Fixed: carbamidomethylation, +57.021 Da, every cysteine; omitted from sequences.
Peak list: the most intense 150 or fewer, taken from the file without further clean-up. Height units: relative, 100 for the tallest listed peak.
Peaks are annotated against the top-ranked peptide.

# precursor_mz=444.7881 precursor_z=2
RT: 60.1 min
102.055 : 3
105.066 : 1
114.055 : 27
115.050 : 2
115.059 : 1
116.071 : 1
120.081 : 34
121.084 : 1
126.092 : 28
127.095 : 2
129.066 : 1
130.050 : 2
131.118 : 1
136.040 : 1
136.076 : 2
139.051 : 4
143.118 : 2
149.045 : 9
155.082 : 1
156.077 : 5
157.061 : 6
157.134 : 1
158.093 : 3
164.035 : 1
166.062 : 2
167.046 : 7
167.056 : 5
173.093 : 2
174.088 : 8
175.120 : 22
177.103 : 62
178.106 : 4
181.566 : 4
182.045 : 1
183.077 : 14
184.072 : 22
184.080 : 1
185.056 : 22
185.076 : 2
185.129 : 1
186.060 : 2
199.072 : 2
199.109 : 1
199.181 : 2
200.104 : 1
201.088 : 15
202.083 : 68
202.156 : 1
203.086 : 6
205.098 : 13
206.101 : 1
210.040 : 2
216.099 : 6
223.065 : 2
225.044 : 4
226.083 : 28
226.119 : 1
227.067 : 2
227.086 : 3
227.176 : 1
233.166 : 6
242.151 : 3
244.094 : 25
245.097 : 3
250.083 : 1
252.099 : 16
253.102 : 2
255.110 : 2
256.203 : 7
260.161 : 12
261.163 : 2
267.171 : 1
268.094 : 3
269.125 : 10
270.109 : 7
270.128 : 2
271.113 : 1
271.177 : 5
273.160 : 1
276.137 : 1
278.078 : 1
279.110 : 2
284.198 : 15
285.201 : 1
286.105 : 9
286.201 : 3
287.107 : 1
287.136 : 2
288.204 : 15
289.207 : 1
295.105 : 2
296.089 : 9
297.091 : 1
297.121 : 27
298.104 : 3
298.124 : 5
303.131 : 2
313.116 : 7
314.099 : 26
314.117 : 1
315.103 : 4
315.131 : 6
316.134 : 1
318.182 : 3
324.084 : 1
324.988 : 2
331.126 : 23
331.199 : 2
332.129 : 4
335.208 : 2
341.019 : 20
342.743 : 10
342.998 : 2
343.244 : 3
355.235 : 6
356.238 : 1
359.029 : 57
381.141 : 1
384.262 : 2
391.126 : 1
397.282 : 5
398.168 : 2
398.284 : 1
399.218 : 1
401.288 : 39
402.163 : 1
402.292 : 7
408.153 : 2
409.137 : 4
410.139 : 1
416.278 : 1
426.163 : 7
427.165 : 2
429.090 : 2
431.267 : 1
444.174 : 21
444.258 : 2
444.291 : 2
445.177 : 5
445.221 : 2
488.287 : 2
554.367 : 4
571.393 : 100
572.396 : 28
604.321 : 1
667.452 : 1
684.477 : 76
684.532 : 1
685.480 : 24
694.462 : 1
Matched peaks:
- 120.081: imm. F
- 121.084: imm. F isotope
- 126.092: imm. K(ac)-NH3
- 127.095: imm. K(ac)-NH3 isotope
- 143.118: imm. K(ac)
- 158.093: y1-NH3
- 175.120: y1
- 177.103: a2
- 178.106: a2 isotope
- 205.098: b2
- 206.101: b2 isotope
- 271.177: y2-NH3
- 286.201: y4^2
- 288.204: y2
- 289.207: y2 isotope
- 318.182: b3
- 342.743: y5^2
- 343.244: y5^2 isotope
- 384.262: y3-NH3
- 397.282: int(IK[Acetyl]I)
- 398.284: int(IK[Acetyl]I) isotope
- 401.288: y3
- 402.292: y3 isotope
- 416.278: y6^2
- 431.267: int(FIK[Acetyl])
- 488.287: b4
- 554.367: y4-NH3
- 571.393: y4
- 572.396: y4 isotope
- 667.452: y5-NH3
- 684.477: y5
- 685.480: y5 isotope
First choice: GFIK[Acetyl]ILR (0.99)
Formula: C43H73N11O9; Mass error: +2.7 ppm; Bonds covered: 6 of 6; From protein: Mitochondrial GTP/GDP carrier protein 1 (GGC1, P38988)

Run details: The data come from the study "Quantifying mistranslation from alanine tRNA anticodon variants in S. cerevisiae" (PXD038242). The sample was prepared from Saccharomyces cerevisiae. Sample conditions: material: cells; medium: medium lacking leucine and uracil. The digestion used trypsin. These are HCD spectra acquired on Orbitrap Eclipse.